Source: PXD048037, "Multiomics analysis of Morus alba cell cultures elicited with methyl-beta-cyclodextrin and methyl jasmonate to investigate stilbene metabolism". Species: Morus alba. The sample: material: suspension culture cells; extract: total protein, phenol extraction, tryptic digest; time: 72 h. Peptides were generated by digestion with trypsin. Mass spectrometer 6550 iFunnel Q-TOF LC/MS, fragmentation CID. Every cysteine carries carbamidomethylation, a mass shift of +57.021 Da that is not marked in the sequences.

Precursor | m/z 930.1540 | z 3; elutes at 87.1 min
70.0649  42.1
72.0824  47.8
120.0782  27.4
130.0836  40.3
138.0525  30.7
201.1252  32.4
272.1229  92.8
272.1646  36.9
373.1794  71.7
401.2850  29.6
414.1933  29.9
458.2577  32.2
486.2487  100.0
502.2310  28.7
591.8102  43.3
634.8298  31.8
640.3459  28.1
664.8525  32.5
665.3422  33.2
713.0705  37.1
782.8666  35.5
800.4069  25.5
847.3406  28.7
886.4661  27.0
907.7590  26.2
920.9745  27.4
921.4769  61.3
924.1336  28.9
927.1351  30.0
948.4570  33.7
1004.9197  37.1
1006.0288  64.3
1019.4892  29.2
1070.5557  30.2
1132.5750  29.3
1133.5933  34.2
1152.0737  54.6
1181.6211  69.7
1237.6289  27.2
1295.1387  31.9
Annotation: 1181.6211 -> y11, 664.8525 -> y12^2, 800.4069 -> y15^2, 920.9745 -> y18^2, 1006.0288 -> y20^2, 1070.5557 -> y21^2, 1152.0737 -> y22^2, 201.1252 -> b2, 486.2487 -> b5, 948.4570 -> b9, 1019.4892 -> b10, 1132.5750 -> b11, 458.2577 -> a5, 924.1336 -> prec-H2O^3, 272.1229 -> GDV internal, 70.0649 -> P immonium, 72.0824 -> V immonium, 120.0782 -> F immonium
Candidate sequences:
* VTDGIYEGIAIGGDVFPGSTLSDHVLR (high)
Mods: none | Molecular formula: C124H194N32O41 | Protein match: ATP citrate synthase (L484_009248, W9SST2) | Position in protein: 224-250